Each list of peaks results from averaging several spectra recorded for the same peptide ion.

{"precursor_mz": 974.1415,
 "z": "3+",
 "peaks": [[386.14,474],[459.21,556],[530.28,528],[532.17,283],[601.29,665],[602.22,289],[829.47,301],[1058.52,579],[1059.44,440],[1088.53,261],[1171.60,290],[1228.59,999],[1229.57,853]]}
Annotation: {"b5": 386.14, "y5": 459.21, "y6": 530.28, "y7": 601.29, "y9": 829.47, "y11": 1058.52, "y11 13C": 1059.44, "y12": 1171.60, "y13": 1228.59, "y13 13C": 1229.57}
Match: SGAAVSM(ox)PGMMDTVLN(deam)LGLNDEVAAGLAAK (50%); alternatively SGAAVSMPGM(ox)MDTVLN(deam)LGLNDEVAAGLAAK (15%); alternatively SGAAVSMPGMM(ox)DTVLN(deam)LGLNDEVAAGLAAK (15%); alternatively something else (20%)
Positional isomers that this scan does not fully resolve.
Protein: Pyruvate, phosphate dikinase 1, chloroplastic (PPDK1, P11155) | Location: 169-198 | Organism: Zea mays

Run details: organism=Zea mays. Fragmented by HCD. MS2 resolution: low (0.5 m/z tolerance).